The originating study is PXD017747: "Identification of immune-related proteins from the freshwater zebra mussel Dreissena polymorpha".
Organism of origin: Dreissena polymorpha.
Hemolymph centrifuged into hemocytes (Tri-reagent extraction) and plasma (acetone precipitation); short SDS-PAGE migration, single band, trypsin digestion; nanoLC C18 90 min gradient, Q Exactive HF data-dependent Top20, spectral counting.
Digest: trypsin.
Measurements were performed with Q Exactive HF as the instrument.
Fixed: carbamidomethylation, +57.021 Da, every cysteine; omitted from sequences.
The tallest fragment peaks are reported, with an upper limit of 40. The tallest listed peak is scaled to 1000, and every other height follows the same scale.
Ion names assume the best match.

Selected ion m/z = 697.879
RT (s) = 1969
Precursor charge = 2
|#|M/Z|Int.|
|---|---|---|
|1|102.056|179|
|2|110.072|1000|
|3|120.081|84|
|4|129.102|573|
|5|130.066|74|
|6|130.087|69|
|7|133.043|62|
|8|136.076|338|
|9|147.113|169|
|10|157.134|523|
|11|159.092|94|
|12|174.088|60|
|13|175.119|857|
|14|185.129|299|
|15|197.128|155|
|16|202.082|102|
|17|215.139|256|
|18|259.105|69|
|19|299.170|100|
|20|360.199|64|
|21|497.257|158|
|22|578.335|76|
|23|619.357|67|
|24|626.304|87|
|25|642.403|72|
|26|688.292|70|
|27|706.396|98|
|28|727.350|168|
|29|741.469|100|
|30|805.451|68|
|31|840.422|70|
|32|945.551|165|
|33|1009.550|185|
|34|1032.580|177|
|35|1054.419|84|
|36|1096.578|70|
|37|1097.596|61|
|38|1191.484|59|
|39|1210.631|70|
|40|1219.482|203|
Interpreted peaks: 147.113 is y1; 578.335 is y5; 706.396 is y6; 805.451 is y7; 1009.550 is y9; 1096.578 is y10; 1210.631 is y11; 185.129 is b2; 299.170 is b3; 129.102 is y1-H2O; 130.087 is y1-NH3; 945.551 is y9-CH4SO; 1032.580 is y10-CH4SO; 157.134 is a2; 259.105 is NSG internal; 120.081 is F immonium
Candidates:
#1 ALNSGFVQGM(ox)VKK [confident, 99%]
Mods: oxidation on M10
Formula: C61H103N17O18S
Calculated mass: 1393.7388 Da
Matched intensity: 39%
Bond coverage: 7 of 12
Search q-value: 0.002
Protein match: Thiaminase-2/PQQC domain-containing protein (DPMN_125119, A0A9D4GTD5)
Measured neutral mass: 1393.743 Da
Residues the ladder does not order: A1-L2, G5-F6, G9-K12